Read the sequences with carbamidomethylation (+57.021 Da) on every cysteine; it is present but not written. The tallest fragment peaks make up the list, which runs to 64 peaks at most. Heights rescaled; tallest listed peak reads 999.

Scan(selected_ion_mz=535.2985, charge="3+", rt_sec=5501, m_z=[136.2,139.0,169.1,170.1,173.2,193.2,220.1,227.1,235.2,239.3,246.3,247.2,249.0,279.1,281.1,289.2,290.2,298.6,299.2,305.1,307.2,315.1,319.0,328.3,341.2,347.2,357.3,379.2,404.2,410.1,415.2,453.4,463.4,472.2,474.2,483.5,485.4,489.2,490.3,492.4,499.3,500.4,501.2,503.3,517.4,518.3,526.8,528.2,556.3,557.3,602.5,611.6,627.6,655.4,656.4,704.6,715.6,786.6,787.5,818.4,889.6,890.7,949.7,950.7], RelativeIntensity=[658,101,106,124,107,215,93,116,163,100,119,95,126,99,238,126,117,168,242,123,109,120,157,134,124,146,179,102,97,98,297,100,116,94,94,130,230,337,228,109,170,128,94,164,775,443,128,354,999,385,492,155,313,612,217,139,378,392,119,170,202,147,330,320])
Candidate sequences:
1. RVDNAVYALINEVK: 0.99
Mods: none; Calculated monoisotopic mass: 1602.8730 Da; Error: +0.4 ppm; Share of listed intensity explained: 45%; Bond coverage: 8 of 13; Protein match: Membrane lipoprotein (DR_2070, Q9RSQ4); Position in protein: 311-324; Organism: Deinococcus radiodurans; Observed mass: 1602.874 Da
Matched peaks: 556.3 (b5), 136.2 (imm. Y), 655.4 (b6), 602.5 (y5), 786.6 (y7), 557.3 (b5 13C), 715.6 (y6), 489.2 (y4), 949.7 (y8), 485.4 (b4), 656.4 (b6 13C), 889.6 (b8), 357.3 (y3-H2O), 818.4 (b7), 890.7 (b8 13C), 328.3 (b6++), 246.3 (y2), 787.5 (y7 13C), 239.3 (b2-NH3), 410.1 (b7++)

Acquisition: Protease used: trypsin. How were the ions fragmented? By HCD. MS2 resolution: low (0.5 m/z tolerance).